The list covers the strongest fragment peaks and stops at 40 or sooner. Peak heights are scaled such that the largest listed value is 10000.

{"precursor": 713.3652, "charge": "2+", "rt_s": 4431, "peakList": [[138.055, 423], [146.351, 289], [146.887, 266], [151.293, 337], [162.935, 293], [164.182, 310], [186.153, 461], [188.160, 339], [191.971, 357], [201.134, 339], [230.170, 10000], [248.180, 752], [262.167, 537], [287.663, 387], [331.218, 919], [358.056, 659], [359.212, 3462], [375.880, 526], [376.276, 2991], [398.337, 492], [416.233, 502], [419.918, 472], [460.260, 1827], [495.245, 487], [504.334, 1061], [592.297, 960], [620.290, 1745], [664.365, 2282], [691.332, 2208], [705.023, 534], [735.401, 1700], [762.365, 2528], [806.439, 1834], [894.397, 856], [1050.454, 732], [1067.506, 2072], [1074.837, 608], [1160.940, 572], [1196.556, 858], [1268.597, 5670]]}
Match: [TMT6plex]-ETC[Carbamidomethyl]AAC[Carbamidomethyl]QK[TMT6plex] (99%)
Calculated monoisotopic mass: 1424.7158 Da | Mass error: +0.1 ppm | Explained intensity: 64% | Protein: LIM domain-containing protein 2 (LIMD2, Q9BT23) | Location: 38-45 | Species: Homo sapiens | Precursor neutral mass: 1424.716 Da | Order not shown by the fragments: none
Assigned peaks: 230.170 tag ion | 359.212 b1 | 376.276 y1 | 762.365 b5 | 664.365 y3 | 691.332 b4 | 806.439 y5 | 460.260 b2 | 620.290 b3 | 735.401 y4 | 504.334 y2 | 592.297 a3 | 331.218 a1 | 1050.454 b7

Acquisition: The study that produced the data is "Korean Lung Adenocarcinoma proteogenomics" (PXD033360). The sample was obtained from Homo sapiens. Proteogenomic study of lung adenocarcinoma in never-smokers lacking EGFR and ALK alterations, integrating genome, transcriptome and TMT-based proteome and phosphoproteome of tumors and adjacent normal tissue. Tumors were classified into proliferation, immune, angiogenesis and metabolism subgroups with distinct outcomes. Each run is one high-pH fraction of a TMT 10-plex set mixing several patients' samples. Experimental condition: material: lung tissue; clinical group: never-smoker lung adenocarcinoma without EGFR or ALK alteration; extract: tryptic peptides, high-pH reversed-phase fraction, global proteome; fraction: 3. Proteins were subjected to digestion with trypsin. Precursors were fragmented using HCD; instrument: Q Exactive.